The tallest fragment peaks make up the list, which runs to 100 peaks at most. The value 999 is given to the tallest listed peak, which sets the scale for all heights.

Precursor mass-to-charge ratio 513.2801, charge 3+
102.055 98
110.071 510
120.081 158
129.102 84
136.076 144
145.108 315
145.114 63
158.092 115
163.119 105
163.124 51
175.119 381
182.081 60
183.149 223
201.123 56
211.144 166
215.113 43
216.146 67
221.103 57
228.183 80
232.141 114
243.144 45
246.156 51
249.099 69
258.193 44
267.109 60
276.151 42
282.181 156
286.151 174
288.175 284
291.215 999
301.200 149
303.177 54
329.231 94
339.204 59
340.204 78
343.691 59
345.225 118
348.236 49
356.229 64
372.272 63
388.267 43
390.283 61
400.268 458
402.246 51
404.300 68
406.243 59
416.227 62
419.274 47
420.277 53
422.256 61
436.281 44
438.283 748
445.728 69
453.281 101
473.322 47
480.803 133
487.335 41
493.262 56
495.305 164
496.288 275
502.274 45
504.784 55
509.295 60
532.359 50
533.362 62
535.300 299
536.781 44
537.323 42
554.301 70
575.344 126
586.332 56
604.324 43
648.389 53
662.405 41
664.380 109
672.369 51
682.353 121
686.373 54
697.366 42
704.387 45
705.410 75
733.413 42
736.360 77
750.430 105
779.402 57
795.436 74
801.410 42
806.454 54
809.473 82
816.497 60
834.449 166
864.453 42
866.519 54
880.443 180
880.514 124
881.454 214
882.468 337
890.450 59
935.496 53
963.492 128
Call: FK[+144.1021]DLGEEHFK[+144.1021]
Reliability: 0.99
Molecular formula: C66[13C]6H108N16[15N]2O19; Monoisotopic mass: 1536.8180 Da; Error: +0.3 ppm; Intensity explained: 38%; Backbone bonds with an ion: 8 of 9; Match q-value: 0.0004; Species: Bos taurus; Neutral mass: 1536.818 Da; Order not shown by the fragments: F1-K2
Interpreted peaks:
102.055: immonium E
110.071: immonium H
120.081: immonium F
145.108: intact tag
288.175: y3^2
291.215: y1
343.691: y4-18^2
420.277: b2
438.283: y2
445.728: y6^2
493.262: y7-18^2
502.274: y7^2
535.300: b3
575.344: y3
648.389: b4
686.373: y4-18
704.387: y4
705.410: b5
806.454: a6
834.449: b6
890.450: y6
935.496: a7
963.492: b7

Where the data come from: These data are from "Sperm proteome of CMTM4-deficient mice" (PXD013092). Taxon: Mus musculus. Sample details: material: sperm; itraq mix: Cmtm4 knockout and wild type. Digestion enzyme: trypsin. Measured on Q Exactive.